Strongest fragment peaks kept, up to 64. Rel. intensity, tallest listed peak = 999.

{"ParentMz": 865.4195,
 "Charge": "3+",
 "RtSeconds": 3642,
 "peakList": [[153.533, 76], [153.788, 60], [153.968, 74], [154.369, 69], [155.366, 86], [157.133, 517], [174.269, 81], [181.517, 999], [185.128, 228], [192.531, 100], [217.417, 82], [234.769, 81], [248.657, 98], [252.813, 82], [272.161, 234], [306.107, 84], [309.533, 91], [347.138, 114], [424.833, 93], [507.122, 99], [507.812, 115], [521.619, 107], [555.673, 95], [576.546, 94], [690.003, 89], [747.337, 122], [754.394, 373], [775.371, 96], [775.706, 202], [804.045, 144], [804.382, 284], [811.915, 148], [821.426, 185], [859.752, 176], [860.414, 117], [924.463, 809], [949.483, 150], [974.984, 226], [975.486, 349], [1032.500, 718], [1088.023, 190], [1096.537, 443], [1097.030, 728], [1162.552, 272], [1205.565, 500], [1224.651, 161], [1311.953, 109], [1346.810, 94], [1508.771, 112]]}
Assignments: y7 821.426 | y8 949.483 | y10 1224.651 | y12^2+ 754.394 | y15^2+ 924.463 | y16^2+ 974.984 | y17^2+ 1032.500 | y20^2+ 1205.565 | y20^3+ 804.045 | b2 185.128 | b3 272.161 | b7 747.337 | y18-NH3^2+ 1088.023 | a2 157.133 | parent-NH3^3+ 859.752 | internal SMQ 347.138 | y20^3+ isotope 804.382 | y16^2+ isotope 975.486
Best candidate: ALSMQDTPENPWKFQNNSLFAR 0.90
Modifications: none; Matched intensity: 52%; Precursor neutral mass: 2593.237 Da; Residues whose order the peaks leave open: A1-L2, M4-Q5, P8-N10, P11-W12, K13-F14, N16-R22

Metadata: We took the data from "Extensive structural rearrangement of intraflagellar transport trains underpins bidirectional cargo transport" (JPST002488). The sample comes from Chlamydomonas reinhardtii. Experimental condition: strain: CC-4422 (dhc1b-3, mt+); genotype: dhc1b-3 temperature-sensitive dynein-2 heavy chain mutant; material: cilia; treatment: 34 °C for 10 hours, in situ DSSO cross-linking; medium: Tris-acetate-phosphate (TAP); extract: DSSO cross-linked peptides, size exclusion chromatography fraction; fraction: SEC C4. Protein cleavage by trypsin. Spectra were acquired on Orbitrap Eclipse.